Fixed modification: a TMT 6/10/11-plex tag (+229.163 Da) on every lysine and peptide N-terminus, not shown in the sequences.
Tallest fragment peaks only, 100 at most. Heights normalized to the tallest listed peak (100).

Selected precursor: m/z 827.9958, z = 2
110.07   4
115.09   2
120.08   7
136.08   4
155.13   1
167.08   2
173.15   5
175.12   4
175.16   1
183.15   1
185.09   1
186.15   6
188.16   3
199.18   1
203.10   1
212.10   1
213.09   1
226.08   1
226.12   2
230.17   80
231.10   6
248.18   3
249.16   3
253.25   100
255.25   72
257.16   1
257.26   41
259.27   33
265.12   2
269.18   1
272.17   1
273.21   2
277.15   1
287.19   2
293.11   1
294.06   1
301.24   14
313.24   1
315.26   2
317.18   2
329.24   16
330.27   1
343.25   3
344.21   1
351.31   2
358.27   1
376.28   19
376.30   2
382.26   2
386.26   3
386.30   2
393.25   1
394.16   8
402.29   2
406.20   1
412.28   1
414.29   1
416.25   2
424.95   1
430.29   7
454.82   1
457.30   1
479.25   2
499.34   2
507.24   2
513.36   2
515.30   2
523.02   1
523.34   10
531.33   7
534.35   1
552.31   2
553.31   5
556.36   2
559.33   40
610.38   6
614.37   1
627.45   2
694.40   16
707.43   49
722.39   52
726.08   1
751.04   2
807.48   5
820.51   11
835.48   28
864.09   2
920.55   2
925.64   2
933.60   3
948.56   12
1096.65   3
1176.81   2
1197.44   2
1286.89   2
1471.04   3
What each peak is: 376.28 is y1 +K | 523.34 is y2 +F | 610.38 is y3 +S | 707.43 is y4 +P | 820.51 is y5 +I | 933.60 is y6 +I | 1096.65 is y7 +Y | 329.24 is b1 +V | 430.29 is b2 +T | 559.33 is b3 +E | 722.39 is b4 +Y | 835.48 is b5 +I | 948.56 is b6 +I | 358.27 is y1-H2O | 412.28 is b2-H2O | 301.24 is a1 | 402.29 is a2 | 531.33 is a3 | 694.40 is a4 | 807.48 is a5 | 394.16 is internal TEY | 406.20 is internal EYI | 507.24 is internal TEYI | 120.08 is immonium F | 136.08 is immonium Y | 230.17 is whole tag
Candidates:
- VTEYIIPSFK	secure, 99%
Monoisotopic mass: 1653.9747 Da
Mass error: +1.4 ppm
Intensity explained: 52%
From protein: Eukaryotic translation initiation factor 3 subunit M (KIW84_011694, A0A9D5BFP1)
Protein positions: 151-160
Taxon: Pisum sativum
Observed mass: 1653.977 Da

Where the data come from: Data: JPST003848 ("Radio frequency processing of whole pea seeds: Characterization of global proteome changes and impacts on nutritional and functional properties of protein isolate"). Taxon: Lathyrus oleraceus subsp. oleraceus. Recorded for this sample: material: seed protein isolate. The protease used was trypsin. Data acquired on Q Exactive.